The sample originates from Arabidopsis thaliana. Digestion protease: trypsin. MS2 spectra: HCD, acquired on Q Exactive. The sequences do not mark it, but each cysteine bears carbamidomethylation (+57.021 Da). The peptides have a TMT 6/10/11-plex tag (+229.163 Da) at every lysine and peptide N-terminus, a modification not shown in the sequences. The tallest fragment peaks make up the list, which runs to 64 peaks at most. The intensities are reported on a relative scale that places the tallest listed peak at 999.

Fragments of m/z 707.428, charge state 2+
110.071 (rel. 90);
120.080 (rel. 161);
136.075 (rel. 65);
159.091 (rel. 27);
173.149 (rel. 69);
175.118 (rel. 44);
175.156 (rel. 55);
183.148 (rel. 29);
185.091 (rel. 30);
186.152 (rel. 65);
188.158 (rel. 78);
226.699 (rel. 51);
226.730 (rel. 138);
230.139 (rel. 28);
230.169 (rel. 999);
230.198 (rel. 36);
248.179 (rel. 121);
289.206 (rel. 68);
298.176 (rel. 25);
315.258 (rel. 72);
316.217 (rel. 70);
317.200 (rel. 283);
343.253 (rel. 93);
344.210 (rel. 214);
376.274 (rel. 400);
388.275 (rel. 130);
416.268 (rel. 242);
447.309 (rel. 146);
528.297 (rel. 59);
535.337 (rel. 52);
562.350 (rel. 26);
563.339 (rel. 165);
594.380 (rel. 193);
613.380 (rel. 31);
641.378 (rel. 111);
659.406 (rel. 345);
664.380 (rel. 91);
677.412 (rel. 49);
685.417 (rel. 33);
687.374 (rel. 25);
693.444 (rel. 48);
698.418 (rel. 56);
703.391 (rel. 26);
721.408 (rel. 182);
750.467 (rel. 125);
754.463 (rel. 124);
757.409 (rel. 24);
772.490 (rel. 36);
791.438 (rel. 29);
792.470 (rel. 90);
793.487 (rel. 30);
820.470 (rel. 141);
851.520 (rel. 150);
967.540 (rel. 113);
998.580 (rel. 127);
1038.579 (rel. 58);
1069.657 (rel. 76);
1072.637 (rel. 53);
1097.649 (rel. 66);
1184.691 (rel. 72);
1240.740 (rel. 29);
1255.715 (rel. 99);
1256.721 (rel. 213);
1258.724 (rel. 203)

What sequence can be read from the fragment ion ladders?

The neutral mass is 1412.841 Da for the 2+ precursor at m/z 707.428.

Reading the y ions from the C-terminus, with water plus a proton (19.018) as the start:
y1 376.274: +357.256 = K(+229.16)
y2 447.309: +71.035 = A
y3 594.380: +147.071 = F
y4 693.444: +99.064 = V
y5 750.467: +57.023 = G
y6 851.520: +101.053 = T
y7 998.580: +147.060 = F
y8 1097.649: +99.069 = V
MH+ exceeds the last y ion by 316.20, corresponding to S with the terminal +229.16

b fragments, read from the N-terminus, starting with one proton (1.007):
b1 317.200: +316.193 = S with the terminal +229.16
b2 416.268: +99.068 = V
b3 563.339: +147.071 = F
b4 664.380: +101.041 = T
b5 721.408: +57.028 = G
b6 820.470: +99.062 = V
b7 967.540: +147.070 = F
b8 1038.579: +71.039 = A
Taking water and the last b ion from MH+ leaves 357.26 = K(+229.16)

Result: SVFTGVFAK, 1412.843 Da (calculated).

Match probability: 99%
Assignments:
- 376.27: y1
- 447.31: y2
- 594.38: y3
- 693.44: y4
- 750.47: y5
- 851.52: y6
- 998.58: y7
- 1097.65: y8
- 317.20: b1
- 416.27: b2
- 563.34: b3
- 664.38: b4
- 721.41: b5
- 820.47: b6
- 967.54: b7
- 1038.58: b8
- 703.39: b5-H2O
- 289.21: a1
- 388.28: a2
- 535.34: a3
- 792.47: a6
- 698.42: prec-H2O++
- 120.08: imm(F)
- 230.17: whole tag
- 793.49: a6 M+1